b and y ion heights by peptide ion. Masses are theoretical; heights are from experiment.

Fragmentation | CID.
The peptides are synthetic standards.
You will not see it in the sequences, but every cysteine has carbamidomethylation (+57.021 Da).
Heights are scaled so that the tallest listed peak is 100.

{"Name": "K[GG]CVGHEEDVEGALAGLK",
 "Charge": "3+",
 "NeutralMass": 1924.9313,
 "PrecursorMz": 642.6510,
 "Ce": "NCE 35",
 "x": [251.626,260.197,317.218,348.666,388.255,403.176,413.187,429.258,477.709,486.772,501.340,502.244,535.222,551.293,559.266,584.756,615.814,629.398,649.278,677.788,684.344,696.325,713.307,758.441,762.389,769.849,805.367,825.367,833.878,842.404,857.509,890.420,954.410,972.536,1069.437,1101.579,1168.505,1230.621],
 "rel": [3,2,4,3,6,3,7,3,17,1,72,39,39,3,4,62,4,51,2,8,5,8,35,52,21,8,4,4,7,6,100,3,3,11,3,6,1,2],
 "label": ["b3^2","y2","y3","b5^2","y4","b2","b6^2","y9^2","b7^2","y10^2","y5","b3","b8^2","y11^2","b4","b9^2","y12^2","y7","b10^2","b11^2","y13^2","b5","b12^2","y8","y15^2","b13^2","b14^2","b6","b15^2","y16^2","y9","b16^2","b7","y10","b8","y11","b9","y12"]}

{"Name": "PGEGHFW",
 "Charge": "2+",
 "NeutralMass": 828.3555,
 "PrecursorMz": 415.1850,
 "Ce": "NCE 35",
 "x": [155.081,205.097,239.606,284.124,313.140,341.146,352.166,478.204,489.224,546.246,625.273,675.289,732.310],
 "rel": [7,44,8,9,31,3,73,100,2,8,74,13,37],
 "label": ["b2","y1","b5^2","b3","b6^2","b4","y2","b5","y3","y4","b6","y5","y6"]}

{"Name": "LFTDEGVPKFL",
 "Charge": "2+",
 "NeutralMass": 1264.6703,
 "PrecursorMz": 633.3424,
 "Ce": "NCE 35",
 "x": [261.160,279.170,362.207,407.265,452.742,477.234,494.261,503.266,504.318,567.795,576.800,603.386,606.277,660.408,663.298,762.367,789.451,859.420,904.477,987.515,1005.525,1134.583],
 "rel": [5,5,2,3,2,3,3,4,100,35,9,4,4,10,2,49,5,2,5,6,20,4],
 "label": ["b2","y2","b3","y3","y8^2","b4","b9^2","y9^2","y4","b10^2","y10^2","y5","b5","y6","b6","b7","y7","b8","y8","b9","y9","b10"]}